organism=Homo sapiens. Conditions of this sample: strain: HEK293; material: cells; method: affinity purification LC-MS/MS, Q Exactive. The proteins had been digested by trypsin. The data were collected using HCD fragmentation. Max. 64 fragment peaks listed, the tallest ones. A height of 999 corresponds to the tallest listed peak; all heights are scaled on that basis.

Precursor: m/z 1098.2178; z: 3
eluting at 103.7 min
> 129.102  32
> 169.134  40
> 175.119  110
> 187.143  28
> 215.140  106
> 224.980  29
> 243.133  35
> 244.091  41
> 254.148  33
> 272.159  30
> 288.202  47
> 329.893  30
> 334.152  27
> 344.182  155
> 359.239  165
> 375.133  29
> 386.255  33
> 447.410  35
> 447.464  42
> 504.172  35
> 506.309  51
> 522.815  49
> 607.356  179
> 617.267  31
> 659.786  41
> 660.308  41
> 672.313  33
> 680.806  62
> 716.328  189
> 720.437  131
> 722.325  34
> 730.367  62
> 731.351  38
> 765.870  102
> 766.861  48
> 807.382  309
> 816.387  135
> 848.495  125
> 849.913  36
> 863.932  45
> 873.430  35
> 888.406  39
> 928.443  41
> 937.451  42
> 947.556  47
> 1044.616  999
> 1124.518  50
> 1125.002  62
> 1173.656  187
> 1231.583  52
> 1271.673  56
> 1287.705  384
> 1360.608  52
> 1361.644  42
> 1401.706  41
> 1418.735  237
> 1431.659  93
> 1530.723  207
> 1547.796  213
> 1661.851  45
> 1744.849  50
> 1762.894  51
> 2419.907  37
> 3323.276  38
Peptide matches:
#1 LSQTSNVDKEEEAVTIEMNEPVQLTFALR via the M+1 peak: 90%
Modified residues: none; Chemical formula: C141H231N37O51S; Calculated monoisotopic mass: 3290.6340 Da; Explained intensity: 84%; Backbone bonds with an ion: 19 of 28; From protein: Proliferating cell nuclear antigen (PCNA, P12004); Position in protein: 182-210; Taxon: Homo sapiens; Observed mass: 3291.632 Da (M+1 peak); Order not fixed by the main ion series: L1-V7, D8-E11
Ions assigned: 175.119 is y1; 187.143 is internal-TI-28; 215.140 is internal-TI; 243.133 is internal-IE; 244.091 is internal-NE; 254.148 is internal-AVT-18; 272.159 is internal-AVT; 288.202 is y2; 344.182 is internal-TIE; 359.239 is y3; 375.133 is internal-EMN; 504.172 is internal-EMNE; 506.309 is y4; 522.815 is y9^2+; 607.356 is y5; 672.313 is b12-17^2+; 680.806 is b12^2+; 716.328 is b13^2+; 720.437 is y6; 730.367 is b7; 765.870 is b14^2+; 807.382 is b15-18^2+; 816.387 is b15^2+; 848.495 is y7; 863.932 is b16-18^2+; 928.443 is b17-18^2+; 937.451 is b17^2+; 947.556 is y8; 1044.616 is y9; 1124.518 is b20^2+; 1173.656 is y10; 1231.583 is b11; 1287.705 is y11; 1360.608 is b12; 1401.706 is y12-17; 1418.735 is y12; 1431.659 is b13; 1530.723 is b14; 1547.796 is y13; 1744.849 is b16